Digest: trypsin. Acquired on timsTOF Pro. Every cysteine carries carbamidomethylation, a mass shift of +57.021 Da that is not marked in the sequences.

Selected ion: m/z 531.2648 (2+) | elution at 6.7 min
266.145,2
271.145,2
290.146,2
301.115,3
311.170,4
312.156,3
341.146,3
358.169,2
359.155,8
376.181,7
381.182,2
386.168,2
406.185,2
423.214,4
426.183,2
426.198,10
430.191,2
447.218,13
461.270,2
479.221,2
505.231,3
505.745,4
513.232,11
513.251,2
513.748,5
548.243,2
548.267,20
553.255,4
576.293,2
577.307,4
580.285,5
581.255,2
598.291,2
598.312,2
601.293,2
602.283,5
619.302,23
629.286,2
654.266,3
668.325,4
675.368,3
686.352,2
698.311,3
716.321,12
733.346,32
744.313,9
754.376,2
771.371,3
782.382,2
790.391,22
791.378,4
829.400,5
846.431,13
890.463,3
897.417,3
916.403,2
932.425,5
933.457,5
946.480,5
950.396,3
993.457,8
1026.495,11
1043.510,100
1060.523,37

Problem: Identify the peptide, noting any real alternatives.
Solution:
- QSLNATANDK: firm, 99%

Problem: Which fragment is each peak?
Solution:
mz,ion
733.346,y7
619.302,y6
548.267,y5
846.431,y8
447.218,y4
716.321,y7-NH3
426.198,b4-NH3
359.155,y3-NH3
376.181,y3
829.400,y8-NH3
933.457,y9
602.283,y6-NH3
311.170,b3-H2O
312.156,b3-NH3
301.115,internal-AND
601.293,y6-H2O
782.382,b8-H2O
358.169,y3-H2O
430.191,y4-NH3
686.352,b7

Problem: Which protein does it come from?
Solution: Dihydrolipoyllysine-residue acetyltransferase component of pyruvate dehydrogenase complex, mitochondrial (LAT1, P12695), residues 293 to 302.